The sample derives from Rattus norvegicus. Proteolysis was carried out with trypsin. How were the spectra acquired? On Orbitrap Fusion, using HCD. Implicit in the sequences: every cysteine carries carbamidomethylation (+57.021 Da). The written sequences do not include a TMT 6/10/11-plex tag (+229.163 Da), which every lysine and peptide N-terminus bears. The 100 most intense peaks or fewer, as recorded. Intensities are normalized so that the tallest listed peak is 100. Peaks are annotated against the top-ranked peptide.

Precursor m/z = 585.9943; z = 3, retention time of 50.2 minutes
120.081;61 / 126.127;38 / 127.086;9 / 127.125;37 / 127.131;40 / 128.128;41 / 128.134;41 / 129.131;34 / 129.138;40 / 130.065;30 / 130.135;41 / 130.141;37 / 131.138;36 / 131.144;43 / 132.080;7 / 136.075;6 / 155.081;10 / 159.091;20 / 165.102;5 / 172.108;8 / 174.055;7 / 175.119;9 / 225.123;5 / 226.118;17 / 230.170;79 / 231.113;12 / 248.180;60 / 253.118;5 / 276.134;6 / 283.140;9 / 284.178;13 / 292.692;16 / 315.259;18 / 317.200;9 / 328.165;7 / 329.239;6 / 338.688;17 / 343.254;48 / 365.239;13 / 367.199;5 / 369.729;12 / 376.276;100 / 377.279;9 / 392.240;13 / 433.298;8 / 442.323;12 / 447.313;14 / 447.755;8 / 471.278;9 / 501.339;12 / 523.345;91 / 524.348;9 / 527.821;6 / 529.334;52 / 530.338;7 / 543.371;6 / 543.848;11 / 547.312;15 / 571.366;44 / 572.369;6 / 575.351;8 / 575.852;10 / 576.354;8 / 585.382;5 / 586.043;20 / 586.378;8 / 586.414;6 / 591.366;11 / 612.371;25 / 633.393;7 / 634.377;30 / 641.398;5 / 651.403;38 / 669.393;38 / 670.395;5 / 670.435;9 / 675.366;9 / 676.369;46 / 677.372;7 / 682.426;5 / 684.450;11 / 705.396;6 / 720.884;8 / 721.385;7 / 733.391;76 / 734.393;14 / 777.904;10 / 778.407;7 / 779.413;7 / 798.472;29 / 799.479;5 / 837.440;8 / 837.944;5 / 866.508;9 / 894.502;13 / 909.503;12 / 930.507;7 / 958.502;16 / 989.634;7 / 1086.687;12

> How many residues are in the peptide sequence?
Its length is 10 residues.

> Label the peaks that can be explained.
m/z 376.276: y1 +K
m/z 523.345: y2 +F
m/z 651.403: y3 +Q
m/z 798.472: y4 +F
m/z 343.254: b1 +L
m/z 529.334: b2 +W
m/z 676.369: b3 +M[Oxidation]
m/z 733.391: b4 +G
m/z 958.502: b6 +PQ
m/z 633.393: y3-H2O
m/z 634.377: y3-NH3
m/z 909.503: y5-NH3
m/z 612.371: b3-CH4SO
m/z 669.393: b4-CH4SO
m/z 894.502: b6-CH4SO
m/z 315.259: a1
m/z 501.339: a2
m/z 705.396: a4
m/z 930.507: a6
m/z 127.086: int. GP-CO
m/z 155.081: int. GP
m/z 226.118: int. PQ
m/z 276.134: int. QF
m/z 283.140: int. GPQ
m/z 120.081: imm F
m/z 159.091: imm W
m/z 230.170: intact tag
m/z 126.127: tag reporter
m/z 127.125: tag reporter
m/z 127.131: tag reporter
m/z 128.128: tag reporter
m/z 128.134: tag reporter
m/z 129.131: tag reporter
m/z 129.138: tag reporter
m/z 130.135: tag reporter
m/z 130.141: tag reporter
m/z 131.138: tag reporter
m/z 131.144: tag reporter
m/z 377.279: y1 isotope
m/z 524.348: y2 isotope
m/z 530.338: b2 isotope
m/z 670.395: b4-CH4SO isotope
m/z 677.372: b3 isotope
m/z 734.393: b4 isotope
m/z 799.479: y4 isotope

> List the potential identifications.
1. LWM[Oxidation]GPQFQFK: 0.99

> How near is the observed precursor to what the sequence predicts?
The error is +1.5 ppm, given a calculated m/z of 585.9934.

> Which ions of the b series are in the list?
b1, b2, b3, b4 and b6.

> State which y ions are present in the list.
y1, y2, y3 and y4.